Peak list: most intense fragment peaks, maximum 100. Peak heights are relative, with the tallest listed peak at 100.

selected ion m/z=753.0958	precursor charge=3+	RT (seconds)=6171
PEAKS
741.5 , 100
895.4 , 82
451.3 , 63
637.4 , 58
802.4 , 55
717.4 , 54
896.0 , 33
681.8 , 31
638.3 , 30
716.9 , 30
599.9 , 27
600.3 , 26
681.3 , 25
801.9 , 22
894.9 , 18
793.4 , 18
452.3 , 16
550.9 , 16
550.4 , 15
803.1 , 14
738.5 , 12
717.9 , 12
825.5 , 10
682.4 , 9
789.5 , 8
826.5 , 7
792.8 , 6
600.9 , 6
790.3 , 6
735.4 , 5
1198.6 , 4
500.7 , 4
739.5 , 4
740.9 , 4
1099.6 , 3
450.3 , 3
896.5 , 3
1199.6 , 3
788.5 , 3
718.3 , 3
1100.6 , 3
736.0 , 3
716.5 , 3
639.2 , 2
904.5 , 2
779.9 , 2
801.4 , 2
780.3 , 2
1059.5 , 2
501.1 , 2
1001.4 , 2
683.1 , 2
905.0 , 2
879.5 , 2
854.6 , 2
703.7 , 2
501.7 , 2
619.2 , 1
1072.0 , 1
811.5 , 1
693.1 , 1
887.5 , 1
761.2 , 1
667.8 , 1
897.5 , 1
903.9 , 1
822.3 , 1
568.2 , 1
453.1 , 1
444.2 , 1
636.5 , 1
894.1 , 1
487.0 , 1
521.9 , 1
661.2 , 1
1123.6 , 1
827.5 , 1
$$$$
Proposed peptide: [TMTpro]-LDPEQIVVYASTWK[TMTpro], almost certain, 99%
Formula: C93[13C]14H167N19[15N]4O29; Theoretical neutral mass: 2256.2651 Da; Mass error: +0.2 ppm; Intensity explained: 41%; Bonds covered: 7 of 13; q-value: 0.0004; Protein match: phosphatidyl-myo-inositol dimannoside synthase (KY5_2117c, A0A291Q6L5); Position in protein: 29-42; Observed mass: 2256.266 Da; Stretches of unproven order: L1-V7
Fragment assignments: 451.3 y1, 452.3 y1 13C, 550.4 b7²⁺, 599.9 b8²⁺, 637.4 y2, 638.3 y2 13C, 681.8 b9²⁺, 717.4 b10²⁺, 738.5 y3, 739.5 y3 13C, 801.9 b12-H2O²⁺, 825.5 y4, 894.9 b13-H2O²⁺, 1059.5 y6, 1099.6 b7, 1100.6 b7 13C, 1198.6 b8, 1199.6 b8 13C

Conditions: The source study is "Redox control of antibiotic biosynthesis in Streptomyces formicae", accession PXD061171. In terms of species, the sample is from Streptomyces formicae. Conditions of this sample: material: whole-cell biomass; medium: SFM agar; time: 5 days growth. Enzyme: trypsin. Acquisition details: instrument Orbitrap Eclipse, fragmentation CID. Expect fragment mass errors of up to 0.5 m/z.